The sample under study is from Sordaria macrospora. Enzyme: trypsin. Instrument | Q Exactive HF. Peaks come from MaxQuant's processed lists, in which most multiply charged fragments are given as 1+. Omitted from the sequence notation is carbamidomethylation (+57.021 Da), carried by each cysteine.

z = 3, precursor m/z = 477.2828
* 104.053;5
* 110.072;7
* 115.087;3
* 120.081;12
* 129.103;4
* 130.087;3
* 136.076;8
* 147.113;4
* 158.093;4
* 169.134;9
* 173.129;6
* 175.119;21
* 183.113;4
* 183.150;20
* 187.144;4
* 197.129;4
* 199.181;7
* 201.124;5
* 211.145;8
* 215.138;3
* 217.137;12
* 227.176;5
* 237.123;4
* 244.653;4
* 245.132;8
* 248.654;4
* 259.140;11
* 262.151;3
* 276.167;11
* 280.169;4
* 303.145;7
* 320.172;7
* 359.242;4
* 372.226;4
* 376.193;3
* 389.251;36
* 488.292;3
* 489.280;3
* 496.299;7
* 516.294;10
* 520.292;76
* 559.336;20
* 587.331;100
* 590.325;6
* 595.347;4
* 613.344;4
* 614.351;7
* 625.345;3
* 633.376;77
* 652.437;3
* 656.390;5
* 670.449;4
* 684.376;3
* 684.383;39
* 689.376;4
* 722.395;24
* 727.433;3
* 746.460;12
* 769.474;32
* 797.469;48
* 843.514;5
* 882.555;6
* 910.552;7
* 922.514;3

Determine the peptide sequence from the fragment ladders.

The precursor sits at m/z 477.2828 with charge 3+, so the neutral mass is 1428.827 Da.

y series | from C-terminus | start H2O + H+ (19.018):
y1 175.119: +156.101 = R
y2 276.167: +101.048 = T
y3 389.251: +113.084 = L/I
y4 520.292: +131.041 = M
y5 633.376: +113.084 = L/I
y6 746.460: +113.084 = L/I
y7 843.514: +97.054 = P
Last y -> MH+ (whole peptide): 586.32 = an open gap

In the b series, reading runs from the N-terminus and begins at a proton (1.007):
b2 320.172: +319.165 = tentatively R + Y, order unknown
b4 516.294: +196.122 = tentatively P + V, order unknown
b5 587.331: +71.037 = A
b6 684.383: +97.052 = P
b7 797.469: +113.086 = L/I
b8 910.552: +113.083 = L/I

Putting the steps together: [gap 319.165][gap 196.122]APLLMLTR. This is not a full sequence. L = Leu or Ile.

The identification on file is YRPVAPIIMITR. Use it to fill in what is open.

YR weighs 319.164, for the gap of 319.165.
PV weighs 196.121, for the gap of 196.122.
Total: 1428.828 Da calculated, 1428.827 Da from the precursor.

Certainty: confident
Ions assigned: 175.119 is y1 +R, 276.167 is y2 +T, 389.251 is y3 +I, 520.292 is y4 +M, 633.376 is y5 +I, 746.460 is y6 +I, 843.514 is y7 +P, 320.172 is b2 +YR, 516.294 is b4 +PV, 587.331 is b5 +A, 684.383 is b6 +P, 797.469 is b7 +I, 910.552 is b8 +I, 158.093 is y1-NH3, 259.140 is y2-NH3, 372.226 is y3-NH3, 303.145 is b2-NH3, 559.336 is a5, 656.390 is a6, 769.474 is a7, 882.555 is a8, 169.134 is internal PV-CO, 183.150 is internal PI-CO, 187.144 is internal IT-CO, 197.129 is internal PV, 199.181 is internal II-CO, 211.145 is internal PI, 215.138 is internal IT, 217.137 is internal IM-CO, 227.176 is internal II, 245.132 is internal IM, 104.053 is M immonium, 136.076 is Y immonium